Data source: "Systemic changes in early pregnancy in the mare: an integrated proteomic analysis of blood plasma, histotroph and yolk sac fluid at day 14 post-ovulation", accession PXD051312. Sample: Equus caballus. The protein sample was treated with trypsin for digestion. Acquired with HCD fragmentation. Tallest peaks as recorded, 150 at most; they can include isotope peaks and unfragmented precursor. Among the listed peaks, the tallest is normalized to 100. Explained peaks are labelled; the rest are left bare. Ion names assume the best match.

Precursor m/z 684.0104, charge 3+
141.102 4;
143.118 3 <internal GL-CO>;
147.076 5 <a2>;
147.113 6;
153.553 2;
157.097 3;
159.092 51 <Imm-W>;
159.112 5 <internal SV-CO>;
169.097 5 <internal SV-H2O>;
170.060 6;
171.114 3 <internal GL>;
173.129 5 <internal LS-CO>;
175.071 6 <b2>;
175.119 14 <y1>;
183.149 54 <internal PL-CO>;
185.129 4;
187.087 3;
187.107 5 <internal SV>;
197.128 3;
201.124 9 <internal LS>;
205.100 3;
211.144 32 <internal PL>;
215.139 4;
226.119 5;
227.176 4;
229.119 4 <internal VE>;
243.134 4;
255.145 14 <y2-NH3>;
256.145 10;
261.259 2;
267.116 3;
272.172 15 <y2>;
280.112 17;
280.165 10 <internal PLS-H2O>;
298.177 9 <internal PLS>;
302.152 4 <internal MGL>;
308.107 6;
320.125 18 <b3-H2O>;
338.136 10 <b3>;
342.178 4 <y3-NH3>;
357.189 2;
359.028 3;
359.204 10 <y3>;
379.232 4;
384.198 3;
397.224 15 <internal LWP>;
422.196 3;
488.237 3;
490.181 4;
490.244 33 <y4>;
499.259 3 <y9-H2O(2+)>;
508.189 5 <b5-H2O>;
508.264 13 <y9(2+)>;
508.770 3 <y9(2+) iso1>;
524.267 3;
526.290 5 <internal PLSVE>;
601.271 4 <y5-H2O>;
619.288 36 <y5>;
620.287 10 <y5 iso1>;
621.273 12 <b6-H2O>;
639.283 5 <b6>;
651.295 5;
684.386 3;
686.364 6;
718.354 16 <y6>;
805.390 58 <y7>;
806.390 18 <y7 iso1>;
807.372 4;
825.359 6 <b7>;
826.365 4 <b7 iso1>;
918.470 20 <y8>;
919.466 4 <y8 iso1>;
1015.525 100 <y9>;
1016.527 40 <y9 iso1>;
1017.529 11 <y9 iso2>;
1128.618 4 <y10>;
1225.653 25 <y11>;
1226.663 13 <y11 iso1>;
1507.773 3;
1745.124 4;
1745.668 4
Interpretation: SSYMGLWPLPLSVEMSPR
Confidence: 0.99
PTMs: none | Elemental formula: C93H144N22O26S2 | Calculated monoisotopic mass: 2049.0064 Da | Backbone bonds with an ion: 14 of 17 | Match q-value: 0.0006 | Taxon: Equus caballus | Neutral mass: 2049.009 Da | Order taken from the database: M4-L6